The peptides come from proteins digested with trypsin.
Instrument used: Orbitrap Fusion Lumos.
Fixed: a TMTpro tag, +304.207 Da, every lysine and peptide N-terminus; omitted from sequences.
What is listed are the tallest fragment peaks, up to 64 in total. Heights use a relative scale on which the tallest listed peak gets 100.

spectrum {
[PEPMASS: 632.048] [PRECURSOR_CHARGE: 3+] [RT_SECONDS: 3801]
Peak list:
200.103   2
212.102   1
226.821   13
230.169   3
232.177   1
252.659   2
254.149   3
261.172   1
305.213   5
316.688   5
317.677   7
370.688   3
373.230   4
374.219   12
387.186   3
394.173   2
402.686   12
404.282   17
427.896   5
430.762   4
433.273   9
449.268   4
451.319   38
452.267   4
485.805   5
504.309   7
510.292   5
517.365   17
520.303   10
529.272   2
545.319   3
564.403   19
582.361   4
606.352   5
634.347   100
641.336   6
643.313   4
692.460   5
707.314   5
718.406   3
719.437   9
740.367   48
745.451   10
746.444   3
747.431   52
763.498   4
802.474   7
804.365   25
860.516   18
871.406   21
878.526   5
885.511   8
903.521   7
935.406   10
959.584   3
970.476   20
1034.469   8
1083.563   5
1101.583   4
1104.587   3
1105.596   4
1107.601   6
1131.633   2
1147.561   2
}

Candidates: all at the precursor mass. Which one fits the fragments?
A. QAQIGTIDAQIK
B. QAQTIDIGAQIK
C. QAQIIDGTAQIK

Best fit: A
The counts of b and y ions that match are 11 for A, 7 for B and 8 for C.

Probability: 0.99
Assigned peaks: intact tag = 305.213, internal GTID = 387.186, y5-H2O++ = 430.762, b1 = 433.273, y1 = 451.319, b2 = 504.309, y2 = 564.403, y3 = 692.460, b4 = 745.451, y4 = 763.498, b5 = 802.474, y5-H2O = 860.516, y5 = 878.526, b6-H2O = 885.511, b6 = 903.521, b8 = 1131.633
Probable co-eluting peptide: GSANILVMPNM[+15.9949]EAAR/3 at m/z 632.00, with b2 = 449.268, b3 = 520.303, b4 = 634.347, y6 = 707.314, b5 = 747.431, y7 = 804.365, y8 = 935.406, b7 = 959.584, y9 = 1034.469, y10 = 1147.561